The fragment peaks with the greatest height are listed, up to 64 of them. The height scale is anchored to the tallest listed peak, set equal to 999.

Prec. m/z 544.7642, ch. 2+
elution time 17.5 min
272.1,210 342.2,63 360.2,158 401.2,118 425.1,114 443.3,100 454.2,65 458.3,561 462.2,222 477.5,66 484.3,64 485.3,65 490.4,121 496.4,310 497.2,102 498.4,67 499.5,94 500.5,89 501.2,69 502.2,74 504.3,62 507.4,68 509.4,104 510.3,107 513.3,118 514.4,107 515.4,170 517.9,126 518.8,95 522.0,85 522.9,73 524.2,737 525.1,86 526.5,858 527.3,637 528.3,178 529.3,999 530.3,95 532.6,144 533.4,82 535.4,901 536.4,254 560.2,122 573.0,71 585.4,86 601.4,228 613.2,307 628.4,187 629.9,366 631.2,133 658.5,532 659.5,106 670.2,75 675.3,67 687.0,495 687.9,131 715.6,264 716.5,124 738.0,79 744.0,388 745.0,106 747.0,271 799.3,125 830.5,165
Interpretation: EETTVAGEPR, probability 0.99
Precursor mass error: -0.7 ppm | Explained intensity: 29% | Organism: Haloferax volcanii
Explained peaks: [(272.1, "y2"), (401.2, "y3"), (458.3, "y4"), (529.3, "y5"), (628.4, "y6"), (830.5, "y8"), (360.2, "b3"), (560.2, "b5"), (342.2, "b3-H2O"), (670.2, "b7-H2O"), (799.3, "b8-H2O"), (535.4, "parent-H2O(2+)"), (530.3, "y5 iso1")]

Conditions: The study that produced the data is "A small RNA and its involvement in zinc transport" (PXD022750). The biological material was derived from Haloferax volcanii. Experimental condition: strain: H66; genotype: wild type; material: cells; extract: cytosolic fraction; medium: Hv-Ca medium with uracil; time: exponential phase (OD650 0.6-0.74). Protease for the digest: trypsin. The instrument in this experiment was LTQ Orbitrap Velos; ions were fragmented by CID. MS2 resolution: low (0.5 m/z tolerance).